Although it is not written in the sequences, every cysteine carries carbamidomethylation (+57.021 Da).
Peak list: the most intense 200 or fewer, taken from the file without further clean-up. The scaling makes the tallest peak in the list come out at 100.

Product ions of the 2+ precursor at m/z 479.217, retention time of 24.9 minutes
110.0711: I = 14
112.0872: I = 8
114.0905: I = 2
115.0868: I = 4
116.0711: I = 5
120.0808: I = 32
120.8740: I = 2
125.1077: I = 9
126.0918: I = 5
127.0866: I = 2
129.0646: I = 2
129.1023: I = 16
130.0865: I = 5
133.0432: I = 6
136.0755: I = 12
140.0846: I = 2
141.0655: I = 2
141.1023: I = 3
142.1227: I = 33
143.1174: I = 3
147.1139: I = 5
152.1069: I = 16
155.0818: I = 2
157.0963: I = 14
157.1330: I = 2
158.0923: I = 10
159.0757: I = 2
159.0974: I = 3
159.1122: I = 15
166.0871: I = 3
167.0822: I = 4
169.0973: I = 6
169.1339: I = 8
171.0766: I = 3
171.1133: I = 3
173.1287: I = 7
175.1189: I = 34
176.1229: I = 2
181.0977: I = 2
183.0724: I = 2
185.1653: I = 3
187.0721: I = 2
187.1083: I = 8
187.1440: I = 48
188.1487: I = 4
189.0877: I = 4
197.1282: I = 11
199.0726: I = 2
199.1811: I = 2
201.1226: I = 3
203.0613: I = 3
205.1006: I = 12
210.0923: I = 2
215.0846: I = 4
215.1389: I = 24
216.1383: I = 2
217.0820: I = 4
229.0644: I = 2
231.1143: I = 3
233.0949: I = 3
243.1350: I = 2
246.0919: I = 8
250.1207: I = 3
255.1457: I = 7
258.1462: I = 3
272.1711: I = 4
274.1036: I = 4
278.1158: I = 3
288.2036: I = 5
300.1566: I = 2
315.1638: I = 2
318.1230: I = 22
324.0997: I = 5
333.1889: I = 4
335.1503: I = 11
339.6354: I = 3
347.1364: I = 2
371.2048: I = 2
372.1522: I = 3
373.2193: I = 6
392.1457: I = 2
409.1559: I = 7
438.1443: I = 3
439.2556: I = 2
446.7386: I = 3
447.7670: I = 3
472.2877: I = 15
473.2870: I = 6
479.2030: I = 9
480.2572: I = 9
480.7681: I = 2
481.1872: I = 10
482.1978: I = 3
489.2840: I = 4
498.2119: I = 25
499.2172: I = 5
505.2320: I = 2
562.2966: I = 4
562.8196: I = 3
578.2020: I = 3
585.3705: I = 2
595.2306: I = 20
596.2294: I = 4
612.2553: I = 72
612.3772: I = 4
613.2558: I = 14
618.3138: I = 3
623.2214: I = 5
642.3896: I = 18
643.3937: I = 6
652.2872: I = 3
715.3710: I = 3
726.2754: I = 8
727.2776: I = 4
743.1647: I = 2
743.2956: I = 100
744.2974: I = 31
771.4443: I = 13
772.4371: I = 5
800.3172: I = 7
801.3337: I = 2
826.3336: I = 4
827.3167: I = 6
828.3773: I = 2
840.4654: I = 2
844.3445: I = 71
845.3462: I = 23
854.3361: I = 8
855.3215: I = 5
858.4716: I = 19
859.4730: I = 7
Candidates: {"LTMNYCR": "99%"}
PTMs: only the fixed ones
Theoretical neutral mass: 956.4208 Da
Matched intensity: 56%
Precursor neutral mass: 956.419 Da
Specificity: one end was not made by the enzyme
Residues the ladder does not order: none
Ion assignments: 175.1189 = y1+; 335.1503 = y2+; 498.2119 = y3+; 612.2553 = y4+; 743.2956 = y5+; 372.1522 = y5++; 844.3445 = y6+; 215.1389 = b2+; 158.0923 = y1-NH3+; 318.1230 = y2-NH3+; 481.1872 = y3-NH3+; 595.2306 = y4-NH3+; 726.2754 = y5-NH3+; 826.3336 = y6-H2O+; 827.3167 = y6-NH3+; 197.1282 = b2-H2O+; 187.1440 = a2+; 205.1006 = int(TM-CO); 215.0846 = int(TM-H2O); 233.0949 = int(TM); 246.0919 = int(MN); 250.1207 = int(NY-CO); 278.1158 = int(NY); 324.0997 = int(YC); 347.1364 = int(TMN); 409.1559 = int(MNY); 438.1443 = int(NYC); 112.0872 = imm R-NH3; 133.0432 = imm C(cam); 136.0755 = imm Y; 176.1229 = y1+ iso1; 188.1487 = a2+ iso1; 499.2172 = y3+ iso1; 596.2294 = y4-NH3+ iso1; 613.2558 = y4+ iso1; 727.2776 = y5-NH3+ iso1; 744.2974 = y5+ iso1; 845.3462 = y6+ iso1

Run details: Organism of origin: Homo sapiens. Cleavage enzyme: trypsin. Fragmentation by HCD.